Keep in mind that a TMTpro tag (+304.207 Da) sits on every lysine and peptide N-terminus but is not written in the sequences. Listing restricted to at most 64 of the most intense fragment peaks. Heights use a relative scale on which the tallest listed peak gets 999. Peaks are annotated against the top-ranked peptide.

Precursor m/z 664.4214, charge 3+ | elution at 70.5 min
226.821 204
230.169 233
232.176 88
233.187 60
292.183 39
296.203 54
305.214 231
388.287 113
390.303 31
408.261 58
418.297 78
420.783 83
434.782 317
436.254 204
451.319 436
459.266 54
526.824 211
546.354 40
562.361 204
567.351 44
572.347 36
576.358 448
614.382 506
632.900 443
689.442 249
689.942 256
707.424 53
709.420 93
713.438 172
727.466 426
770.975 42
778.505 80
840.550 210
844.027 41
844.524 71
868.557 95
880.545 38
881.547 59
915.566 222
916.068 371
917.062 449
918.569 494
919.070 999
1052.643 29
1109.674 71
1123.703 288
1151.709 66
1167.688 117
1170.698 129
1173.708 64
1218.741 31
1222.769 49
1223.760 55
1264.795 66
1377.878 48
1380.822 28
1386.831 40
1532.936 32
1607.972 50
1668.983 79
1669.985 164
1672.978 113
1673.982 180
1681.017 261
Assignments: intact tag at 305.214, a1 at 408.261, y4(2+) at 420.783, b2(2+) at 434.782, b1 at 436.254, y1 at 451.319, b4(2+) at 526.824, y7(2+) at 562.361, b5-18(2+) at 567.351, b5(2+) at 576.358, y2 at 614.382, b6(2+) at 632.900, b7(2+) at 689.442, b7(2+)+i at 689.942, y3 at 727.466, b8(2+) at 770.975, y8(2+) at 778.505, y4 at 840.550, b2 at 868.557, b4 at 1052.643, y7 at 1123.703, b5 at 1151.709, b6 at 1264.795, b7 at 1377.878
Plausible peptides:
1) MKPSVILYK (99%)
PTMs: only the fixed ones
Elemental formula: C75[13C]21H162N14[15N]6O21S
Precursor mass error: -2.4 ppm
Intensity explained: 48%
Bonds covered: 7 of 8
Order not shown by the fragments: P3-S4

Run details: Digestion enzyme: trypsin. Instrument | Orbitrap Fusion Lumos.